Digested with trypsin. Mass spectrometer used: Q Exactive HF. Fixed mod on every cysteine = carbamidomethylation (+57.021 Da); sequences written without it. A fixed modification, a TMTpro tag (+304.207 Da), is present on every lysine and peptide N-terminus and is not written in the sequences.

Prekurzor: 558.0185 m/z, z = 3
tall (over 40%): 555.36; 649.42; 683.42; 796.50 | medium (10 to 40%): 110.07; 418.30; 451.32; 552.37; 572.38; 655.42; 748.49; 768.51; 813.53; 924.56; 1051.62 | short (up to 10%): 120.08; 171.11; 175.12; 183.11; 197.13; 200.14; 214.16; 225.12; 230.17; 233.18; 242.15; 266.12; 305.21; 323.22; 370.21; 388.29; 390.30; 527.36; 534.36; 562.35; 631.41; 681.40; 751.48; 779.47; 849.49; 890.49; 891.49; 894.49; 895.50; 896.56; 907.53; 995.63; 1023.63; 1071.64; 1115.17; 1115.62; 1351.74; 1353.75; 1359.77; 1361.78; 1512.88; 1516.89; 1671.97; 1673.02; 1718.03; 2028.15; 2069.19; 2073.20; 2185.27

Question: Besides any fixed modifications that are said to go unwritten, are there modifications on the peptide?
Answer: No, none to report.

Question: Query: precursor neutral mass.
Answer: Mass (neutral) 1671.034 Da, computed as (m/z − 1.00728) × 3.

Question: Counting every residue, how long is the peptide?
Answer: Residue count: 9.

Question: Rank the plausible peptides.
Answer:
#1 LHQLQVPTK (confidence 0.99)

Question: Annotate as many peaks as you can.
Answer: [(110.07, "imm H"), (197.13, "internal-VP"), (214.16, "internal-QL-28"), (242.15, "internal-QL"), (266.12, "internal-HQ"), (305.21, "whole tag"), (370.21, "internal-QLQ"), (390.30, "a(1)"), (418.30, "b(1)"), (451.32, "y(1)"), (527.36, "a(2)"), (534.36, "y(2)-18"), (552.37, "y(2)"), (555.36, "b(2)"), (631.41, "y(3)-18"), (649.42, "y(3)"), (655.42, "a(3)"), (683.42, "b(3)"), (748.49, "y(4)"), (768.51, "a(4)"), (779.47, "b(4)-17"), (796.50, "b(4)"), (896.56, "a(5)"), (907.53, "b(5)-17"), (924.56, "b(5)"), (995.63, "a(6)"), (1023.63, "b(6)")]

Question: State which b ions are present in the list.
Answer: b1, b2, b3, b4, b5 and b6.

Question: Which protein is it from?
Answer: EBNA1 binding protein 2 (Ebna1bp2, M0RDZ0), residues 123 to 131.